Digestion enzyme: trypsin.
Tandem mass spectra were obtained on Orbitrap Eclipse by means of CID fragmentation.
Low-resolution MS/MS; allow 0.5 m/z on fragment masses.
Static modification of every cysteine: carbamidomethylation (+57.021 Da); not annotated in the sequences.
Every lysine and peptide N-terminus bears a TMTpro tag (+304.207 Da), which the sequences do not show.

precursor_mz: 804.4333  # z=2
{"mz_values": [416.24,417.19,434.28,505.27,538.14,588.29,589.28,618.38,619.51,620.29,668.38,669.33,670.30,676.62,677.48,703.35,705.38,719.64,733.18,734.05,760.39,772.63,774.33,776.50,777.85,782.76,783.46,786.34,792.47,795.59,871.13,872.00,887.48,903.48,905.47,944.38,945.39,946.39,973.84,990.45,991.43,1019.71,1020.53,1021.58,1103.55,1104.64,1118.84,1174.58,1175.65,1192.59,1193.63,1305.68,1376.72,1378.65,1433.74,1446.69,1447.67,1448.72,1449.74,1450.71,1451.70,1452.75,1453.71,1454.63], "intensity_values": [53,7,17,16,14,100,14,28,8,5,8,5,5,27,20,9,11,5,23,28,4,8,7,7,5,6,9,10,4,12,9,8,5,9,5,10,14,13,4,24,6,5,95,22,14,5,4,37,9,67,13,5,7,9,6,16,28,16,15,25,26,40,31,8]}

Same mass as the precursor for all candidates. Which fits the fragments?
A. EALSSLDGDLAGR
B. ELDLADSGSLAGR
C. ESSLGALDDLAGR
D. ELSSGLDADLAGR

The peptide is EALSSLDGDLAGR (A).

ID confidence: 99%
Peaks accounted for:
y6+ 588.29
b7+ 1020.53
b9+ 1192.59
y4+ 416.24
y12+ 1174.58
b3+ 618.38
y10+ 990.45
b7+ iso1 1021.58
b1+ 434.28
b2+ 505.27
y11+ 1103.55
y6+ iso1 589.28
b9+ iso1 1193.63
precursor-H2O++ 795.59
b4+ 705.38
y7+ 703.35
y12+ iso1 1175.65
y9+ 903.48
b3+ iso1 619.51
y4+ iso1 417.19
b5-H2O+ 774.33
b11+ 1376.72
b12+ 1433.74
y10+ iso1 991.43
y11+ iso1 1104.64
b6+ 905.47
b6-H2O+ 887.48
b10+ 1305.68
b5+ 792.47